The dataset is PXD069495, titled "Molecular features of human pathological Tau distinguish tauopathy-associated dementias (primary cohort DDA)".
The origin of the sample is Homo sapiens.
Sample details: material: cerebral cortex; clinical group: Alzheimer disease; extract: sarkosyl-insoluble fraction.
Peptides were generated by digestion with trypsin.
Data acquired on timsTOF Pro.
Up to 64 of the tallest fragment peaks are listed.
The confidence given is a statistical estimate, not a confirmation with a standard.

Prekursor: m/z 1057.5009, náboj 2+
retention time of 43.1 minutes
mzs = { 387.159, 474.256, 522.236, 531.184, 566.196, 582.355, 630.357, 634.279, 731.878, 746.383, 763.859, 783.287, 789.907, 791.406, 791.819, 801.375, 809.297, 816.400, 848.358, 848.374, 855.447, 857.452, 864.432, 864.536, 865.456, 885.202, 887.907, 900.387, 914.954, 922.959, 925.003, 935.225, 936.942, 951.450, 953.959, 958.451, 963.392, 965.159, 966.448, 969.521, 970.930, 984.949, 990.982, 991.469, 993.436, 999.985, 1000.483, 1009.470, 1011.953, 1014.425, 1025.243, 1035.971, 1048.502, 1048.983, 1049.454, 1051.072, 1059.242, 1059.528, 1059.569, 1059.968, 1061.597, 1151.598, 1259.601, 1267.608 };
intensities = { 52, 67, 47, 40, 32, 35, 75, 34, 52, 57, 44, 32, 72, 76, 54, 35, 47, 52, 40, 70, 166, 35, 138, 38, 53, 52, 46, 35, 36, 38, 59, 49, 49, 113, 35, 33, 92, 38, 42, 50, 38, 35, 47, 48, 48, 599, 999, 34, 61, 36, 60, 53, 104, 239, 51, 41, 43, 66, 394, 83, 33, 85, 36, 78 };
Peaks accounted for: y16++ 13C at 1000.483; y16++ at 999.985; p-NH3++ at 1048.983; y14++ at 864.432; y15++ at 951.450; p-H2O++ at 1048.502; b8 at 963.392; y9 at 1151.598; y5 at 630.357; b7 at 848.374; y4 at 474.256; y16-NH3++ at 991.469; C[+71.0371]FLS internal at 522.236; y16-H2O++ at 990.982; PC[+71.0371]PHQ internal at 634.279
Candidate sequences:
1. DPC[+71.0371]PHQVDC[+71.0371]FLSRPTEK (prob. 90%)
Modified residues: propionamide on C3 and propionamide on C9
Molecular formula: C90H140N26O29S2
Intensity explained: 50%
Bond coverage: 7 of 16
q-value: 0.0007
Protein match: Gap junction alpha-1 protein (GJA1, P17302)
Residues: 190-206
Protein's organism: Homo sapiens
Neutral mass: 2112.987 Da